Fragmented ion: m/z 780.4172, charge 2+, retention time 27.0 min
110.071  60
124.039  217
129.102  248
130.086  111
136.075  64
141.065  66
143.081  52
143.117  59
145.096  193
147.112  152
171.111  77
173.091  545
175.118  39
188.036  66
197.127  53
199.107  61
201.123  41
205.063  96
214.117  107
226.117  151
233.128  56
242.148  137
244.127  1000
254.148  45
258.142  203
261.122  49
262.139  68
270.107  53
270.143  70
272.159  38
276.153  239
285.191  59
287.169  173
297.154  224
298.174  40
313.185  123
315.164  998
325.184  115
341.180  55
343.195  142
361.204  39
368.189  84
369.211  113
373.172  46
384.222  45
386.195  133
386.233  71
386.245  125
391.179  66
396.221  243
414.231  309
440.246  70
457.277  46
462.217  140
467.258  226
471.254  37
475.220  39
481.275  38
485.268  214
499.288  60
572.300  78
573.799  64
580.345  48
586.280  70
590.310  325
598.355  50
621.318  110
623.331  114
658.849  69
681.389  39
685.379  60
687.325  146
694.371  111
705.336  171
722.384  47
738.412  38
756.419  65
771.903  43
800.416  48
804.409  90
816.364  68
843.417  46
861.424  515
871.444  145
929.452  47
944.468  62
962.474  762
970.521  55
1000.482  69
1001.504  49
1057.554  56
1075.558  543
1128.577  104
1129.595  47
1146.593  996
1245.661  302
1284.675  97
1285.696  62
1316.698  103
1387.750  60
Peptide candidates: {"TAAAVALTGVDKADEK": "99%"}
Modifications: none; Monoisotopic mass: 1558.8203 Da; Mass error: -0.3 ppm; Backbone bonds with an ion: 14 of 15; Protein: 60S ribosomal protein L7a (PHATRDRAFT_23079, B7GA10); Residues: 187-202; Precursor neutral mass: 1558.820 Da
Assignments:
b3	244.127
b4	315.164
y11	1146.593
y9	962.474
b2	173.091
y10	1075.558
y8	861.424
y5	590.310
b5	414.231
y12	1245.661
y1-H2O	129.102
b5-H2O	396.221
y2	276.153
b6-H2O	467.258
b4-H2O	297.154
b6	485.268
y2-H2O	258.142
a2	145.096
a4	287.169
y6	705.336
y1	147.112
b3-H2O	226.117
y6-H2O	687.325
VDK internal	343.195
y4	462.217
AAV internal	242.148
AAAV internal	313.185
y12^2	623.331
y1-NH3	130.086
y14^2	694.371
AAA internal	214.117
y11-H2O	1128.577
y13	1316.698
b14	1284.675
y7	804.409
y5-H2O	572.300
AV internal	171.111
y13^2	658.849
y3	391.179
b9	756.419
y11^2	573.799
y9-H2O	944.468
AV-CO internal	143.117
y10-H2O	1057.554
b11	970.521
AA internal	143.081
b7	598.355
b7-H2O	580.345
y8-H2O	843.417
a6	457.277
y3-H2O	373.172
LTG-H2O internal	254.148
p-NH3^2	771.903
b8-H2O	681.389
b9-H2O	738.412
LTG internal	272.159

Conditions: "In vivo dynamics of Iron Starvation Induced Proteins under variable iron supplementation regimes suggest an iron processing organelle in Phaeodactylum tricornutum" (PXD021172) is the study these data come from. The material is from Phaeodactylum tricornutum. Proteins were subjected to digestion with trypsin. For these measurements the instrument was Q Exactive Plus.